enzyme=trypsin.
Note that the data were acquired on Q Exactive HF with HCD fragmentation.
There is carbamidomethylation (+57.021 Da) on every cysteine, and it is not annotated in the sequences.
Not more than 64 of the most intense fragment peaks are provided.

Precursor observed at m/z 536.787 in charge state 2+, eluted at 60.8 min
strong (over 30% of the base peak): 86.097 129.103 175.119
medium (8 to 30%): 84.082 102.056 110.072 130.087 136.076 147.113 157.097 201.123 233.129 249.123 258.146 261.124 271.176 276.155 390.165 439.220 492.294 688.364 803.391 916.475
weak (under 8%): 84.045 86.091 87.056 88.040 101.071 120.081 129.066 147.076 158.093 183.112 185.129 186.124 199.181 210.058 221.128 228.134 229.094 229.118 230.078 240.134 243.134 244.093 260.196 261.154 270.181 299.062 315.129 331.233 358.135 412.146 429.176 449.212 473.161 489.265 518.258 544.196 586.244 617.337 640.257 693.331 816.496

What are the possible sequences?
GVLDNNEALK [0.99]

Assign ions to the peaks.
84.05 is E-H2O immonium, 84.08 is K-NH3 immonium, 86.10 is L/I immonium, 87.06 is N immonium, 88.04 is D immonium, 102.06 is E immonium, 129.10 is a2, 130.09 is y1-NH3, 147.11 is y1, 157.10 is b2, 185.13 is int. AL, 201.12 is int. LD-CO, 229.09 is int. NN, 229.12 is int. LD, 230.08 is int. DN, 244.09 is int. NE, 260.20 is y2, 270.18 is b3, 315.13 is int. NEA, 331.23 is y3, 358.14 is int. NNE, 429.18 is int. NNEA, 473.16 is int. DNNE, 688.36 is y6, 803.39 is y7, 916.48 is y8

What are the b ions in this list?
b2 and b3.

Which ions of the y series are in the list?
y1, y2, y3, y6, y7 and y8.

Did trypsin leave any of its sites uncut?
No, none.